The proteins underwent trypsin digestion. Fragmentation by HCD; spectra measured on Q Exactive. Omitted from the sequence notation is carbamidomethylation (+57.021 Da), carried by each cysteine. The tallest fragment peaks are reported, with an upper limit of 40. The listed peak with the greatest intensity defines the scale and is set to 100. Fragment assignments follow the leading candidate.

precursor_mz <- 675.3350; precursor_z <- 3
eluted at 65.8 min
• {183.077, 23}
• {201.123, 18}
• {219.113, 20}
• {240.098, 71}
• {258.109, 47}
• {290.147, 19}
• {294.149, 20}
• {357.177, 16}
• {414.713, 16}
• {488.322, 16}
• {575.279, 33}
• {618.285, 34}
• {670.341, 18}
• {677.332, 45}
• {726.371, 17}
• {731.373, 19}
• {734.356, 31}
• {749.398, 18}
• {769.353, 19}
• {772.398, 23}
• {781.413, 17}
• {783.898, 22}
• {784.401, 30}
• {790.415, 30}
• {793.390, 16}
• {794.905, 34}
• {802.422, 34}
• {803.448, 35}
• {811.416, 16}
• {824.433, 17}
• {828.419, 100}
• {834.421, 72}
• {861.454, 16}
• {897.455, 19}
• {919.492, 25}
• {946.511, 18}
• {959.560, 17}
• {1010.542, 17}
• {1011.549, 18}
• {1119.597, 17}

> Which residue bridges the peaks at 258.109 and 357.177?
The gap comes to 99.068. The residue that fits is valine (V), residue mass 99.068.

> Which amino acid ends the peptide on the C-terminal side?
K, that is, lysine.

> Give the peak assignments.
294.149: y2, 769.353: y6, 897.455: y7, 1010.542: y8, 677.332: y11++, 734.356: y12++, 783.898: y13++, 834.421: y14++, 258.109: b3, 357.177: b4, 802.422: y14-CH4SO++, 183.077: b2-H2O, 240.098: b3-H2O, 488.322: int IKVF, 784.401: y13++ isotope, 1011.549: y8 isotope

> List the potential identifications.
  (ac)-ASGVTVNDEVIKVFNDM(ox)K [strong, 90%]

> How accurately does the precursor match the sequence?
Calculated m/z: 675.3383; error: -5.0 ppm.

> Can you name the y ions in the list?
y2, y6, y7, y8, y11, y12, y13 and y14.